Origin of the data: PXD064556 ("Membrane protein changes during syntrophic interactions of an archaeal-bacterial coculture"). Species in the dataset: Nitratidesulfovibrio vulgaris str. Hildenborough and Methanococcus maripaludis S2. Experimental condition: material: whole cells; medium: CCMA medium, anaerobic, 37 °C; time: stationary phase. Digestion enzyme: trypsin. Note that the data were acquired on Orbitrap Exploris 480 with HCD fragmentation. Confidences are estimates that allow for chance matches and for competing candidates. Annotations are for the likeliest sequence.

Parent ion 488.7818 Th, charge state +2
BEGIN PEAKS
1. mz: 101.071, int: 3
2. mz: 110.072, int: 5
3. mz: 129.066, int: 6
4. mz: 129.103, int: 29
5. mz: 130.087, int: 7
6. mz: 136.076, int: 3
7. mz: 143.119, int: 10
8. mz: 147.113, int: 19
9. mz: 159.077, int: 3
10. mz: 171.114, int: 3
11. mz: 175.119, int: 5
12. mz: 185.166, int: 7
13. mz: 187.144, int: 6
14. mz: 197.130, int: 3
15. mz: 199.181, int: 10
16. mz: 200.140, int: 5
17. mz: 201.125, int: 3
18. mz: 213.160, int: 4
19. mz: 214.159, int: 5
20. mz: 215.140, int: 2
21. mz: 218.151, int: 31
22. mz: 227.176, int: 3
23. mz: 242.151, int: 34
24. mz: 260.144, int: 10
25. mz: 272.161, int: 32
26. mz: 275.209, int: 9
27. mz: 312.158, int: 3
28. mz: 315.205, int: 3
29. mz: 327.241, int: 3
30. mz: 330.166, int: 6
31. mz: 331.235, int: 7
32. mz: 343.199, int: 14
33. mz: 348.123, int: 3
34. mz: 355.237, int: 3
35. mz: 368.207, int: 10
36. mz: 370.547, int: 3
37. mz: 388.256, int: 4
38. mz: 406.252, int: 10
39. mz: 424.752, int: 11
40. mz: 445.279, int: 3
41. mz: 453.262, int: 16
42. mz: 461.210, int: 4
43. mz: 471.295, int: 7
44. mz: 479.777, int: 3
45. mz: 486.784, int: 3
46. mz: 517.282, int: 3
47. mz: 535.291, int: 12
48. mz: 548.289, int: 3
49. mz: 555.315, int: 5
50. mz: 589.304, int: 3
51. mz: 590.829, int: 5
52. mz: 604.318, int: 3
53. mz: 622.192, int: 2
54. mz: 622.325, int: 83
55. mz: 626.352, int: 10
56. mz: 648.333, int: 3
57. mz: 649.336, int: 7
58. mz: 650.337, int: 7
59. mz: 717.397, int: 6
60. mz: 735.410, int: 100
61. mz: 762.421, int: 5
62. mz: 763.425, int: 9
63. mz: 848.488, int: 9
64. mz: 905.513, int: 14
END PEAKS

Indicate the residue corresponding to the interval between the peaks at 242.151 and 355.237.
gap=113.086; residue=leucine or isoleucine (L/I); residue mass=113.084

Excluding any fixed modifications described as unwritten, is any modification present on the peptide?
Negative.

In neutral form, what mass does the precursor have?
975.549 Da, obtained as 2 × (m/z − 1.00728).

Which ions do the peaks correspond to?
147.113 y(1) +K | 275.209 y(2) +K | 406.252 y(3) +M | 535.291 y(4) +E | 622.325 y(5) +S | 735.410 y(6) +L | 368.207 y(6) 2+ | 848.488 y(7) +I | 424.752 y(7) 2+ | 905.513 y(8) +G | 453.262 y(8) 2+ | 129.066 b(2) +AG | 242.151 b(3) +I | 355.237 b(4) +L | 129.103 y(1)-H2O | 130.087 y(1)-NH3 | 517.282 y(4)-H2O | 604.318 y(5)-H2O | 717.397 y(6)-H2O | 101.071 a(2) | 327.241 a(4) | 479.777 parent-H2O 2+ | 143.119 internal GI-CO | 171.114 internal GI | 199.181 internal IL-CO | 201.125 internal LS | 227.176 internal IL | 260.144 internal MK | 312.158 internal LSE-H2O | 330.166 internal LSE | 348.123 internal SEM | 461.210 internal LSEM

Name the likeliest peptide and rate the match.
AGILSEMKK, very high, 99%

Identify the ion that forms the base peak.
m/z 735.410 is y(6): the last 6 residues (LSEMKK), charge 1+.

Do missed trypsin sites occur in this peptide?
The chain stayed uncut after K8, which makes 1.